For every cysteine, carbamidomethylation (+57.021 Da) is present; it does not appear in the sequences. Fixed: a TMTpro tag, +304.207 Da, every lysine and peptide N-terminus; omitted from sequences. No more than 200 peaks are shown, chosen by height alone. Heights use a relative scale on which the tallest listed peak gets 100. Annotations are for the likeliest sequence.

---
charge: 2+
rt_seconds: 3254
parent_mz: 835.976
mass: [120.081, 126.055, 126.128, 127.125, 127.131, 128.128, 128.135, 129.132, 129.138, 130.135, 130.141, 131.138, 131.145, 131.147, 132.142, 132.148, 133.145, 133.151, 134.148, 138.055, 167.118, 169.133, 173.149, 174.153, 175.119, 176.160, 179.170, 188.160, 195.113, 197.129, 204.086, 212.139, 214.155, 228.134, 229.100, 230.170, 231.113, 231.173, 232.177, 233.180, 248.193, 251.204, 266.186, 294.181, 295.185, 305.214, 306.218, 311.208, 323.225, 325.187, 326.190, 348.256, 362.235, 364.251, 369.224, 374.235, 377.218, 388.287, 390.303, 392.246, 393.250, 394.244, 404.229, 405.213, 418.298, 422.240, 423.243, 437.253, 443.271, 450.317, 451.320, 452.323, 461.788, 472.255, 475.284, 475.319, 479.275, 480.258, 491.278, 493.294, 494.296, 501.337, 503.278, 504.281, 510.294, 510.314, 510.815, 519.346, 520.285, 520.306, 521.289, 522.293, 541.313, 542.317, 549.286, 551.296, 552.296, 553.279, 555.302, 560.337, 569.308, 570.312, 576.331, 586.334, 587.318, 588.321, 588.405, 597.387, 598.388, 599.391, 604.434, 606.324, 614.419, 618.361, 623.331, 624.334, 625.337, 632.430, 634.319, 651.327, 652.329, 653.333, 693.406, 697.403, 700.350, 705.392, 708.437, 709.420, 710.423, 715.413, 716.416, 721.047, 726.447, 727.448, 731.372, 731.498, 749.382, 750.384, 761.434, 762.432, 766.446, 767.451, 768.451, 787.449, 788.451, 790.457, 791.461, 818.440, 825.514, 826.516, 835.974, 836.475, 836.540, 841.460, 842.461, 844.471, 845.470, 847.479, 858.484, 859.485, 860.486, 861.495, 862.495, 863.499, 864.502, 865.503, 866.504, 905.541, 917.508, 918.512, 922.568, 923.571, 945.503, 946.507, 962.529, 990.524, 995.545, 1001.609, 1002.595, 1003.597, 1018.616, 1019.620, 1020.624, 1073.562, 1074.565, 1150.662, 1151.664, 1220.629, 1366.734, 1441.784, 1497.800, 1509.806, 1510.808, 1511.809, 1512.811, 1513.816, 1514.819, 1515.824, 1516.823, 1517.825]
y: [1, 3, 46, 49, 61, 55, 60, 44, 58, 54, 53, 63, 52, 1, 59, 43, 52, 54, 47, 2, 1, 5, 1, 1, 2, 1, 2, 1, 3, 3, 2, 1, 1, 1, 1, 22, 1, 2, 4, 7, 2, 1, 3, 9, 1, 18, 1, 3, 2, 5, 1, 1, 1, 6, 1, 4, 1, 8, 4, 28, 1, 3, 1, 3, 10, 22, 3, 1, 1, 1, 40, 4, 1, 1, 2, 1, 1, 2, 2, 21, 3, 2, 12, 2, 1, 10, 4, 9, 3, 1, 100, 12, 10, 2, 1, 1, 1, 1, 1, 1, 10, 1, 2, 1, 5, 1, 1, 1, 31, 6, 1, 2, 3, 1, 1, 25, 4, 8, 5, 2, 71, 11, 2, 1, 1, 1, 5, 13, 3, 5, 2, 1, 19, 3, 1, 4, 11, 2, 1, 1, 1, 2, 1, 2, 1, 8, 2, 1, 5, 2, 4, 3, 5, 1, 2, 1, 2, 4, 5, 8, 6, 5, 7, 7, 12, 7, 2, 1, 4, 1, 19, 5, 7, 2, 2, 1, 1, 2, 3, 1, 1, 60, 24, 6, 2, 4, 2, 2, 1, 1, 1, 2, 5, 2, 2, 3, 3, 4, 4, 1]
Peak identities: y1 (451.320), y2 (598.388), y3 (726.447), y4 (825.514), y5 (922.568), y5 2+ (461.788), y6 (1019.620), y6 2+ (510.314), y7 (1150.662), b1 (392.246), b2 (521.289), b3 (652.329), b4 (749.382), b6 (945.503), b7 (1073.562), b8 (1220.629), y3-H2O (708.437), y3-NH3 (709.420), y5-NH3 (905.541), y6-NH3 (1002.595), b2-H2O (503.278), b3-H2O (634.319), b4-H2O (731.372), a1 (364.251), a2 (493.294), a3 (624.334), a6 (917.508), precursor 2+ (835.974), PP-CO internal (167.118), PV-CO internal (169.133), PP internal (195.113), PV internal (197.129), VQ internal (228.134), MP internal (229.100), PPV internal (294.181), PVQ internal (325.187), PPVQ internal (422.240), PVQF internal (472.255), PPVQF internal (569.308), immonium F (120.081), tag ion (305.214), reporter ion (126.128), reporter ion (127.125), reporter ion (127.131), reporter ion (128.128), reporter ion (128.135), reporter ion (129.132), reporter ion (129.138), reporter ion (130.135), reporter ion (130.141), reporter ion (131.138), reporter ion (131.145), reporter ion (131.147), reporter ion (132.142), reporter ion (132.148), reporter ion (133.145), reporter ion (133.151), reporter ion (134.148), PPV internal 13C (295.185), tag ion 13C (306.218), PVQ internal 13C (326.190), b1 13C (393.250), PPVQ internal 13C (423.243), y1 13C (452.323), a2 13C (494.296), b2-H2O 13C (504.281), y6 2+ 13C (510.815), b2 13C (522.293), PPVQF internal 13C (570.312), y2 13C (599.391), a3 13C (625.337), b3 13C (653.333), y3-NH3 13C (710.423), y3 13C (727.448), b4 13C (750.384), y4 13C (826.516), precursor 2+ 13C (836.475), a6 13C (918.512), y5 13C (923.571), b6 13C (946.507), y6-NH3 13C (1003.597), y6 13C (1020.624), b7 13C (1074.565), y7 13C (1151.664)
Proposed peptides: {"SEMPPVQFK": "99%"}
PTMs: only the fixed ones; Observed mass: 1669.937 Da

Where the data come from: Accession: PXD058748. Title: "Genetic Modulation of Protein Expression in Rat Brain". This sample is of Rattus norvegicus origin. The sample: material: whole brain. Proteins were digested with trypsin. Fragmentation: HCD; instrument: Orbitrap Fusion.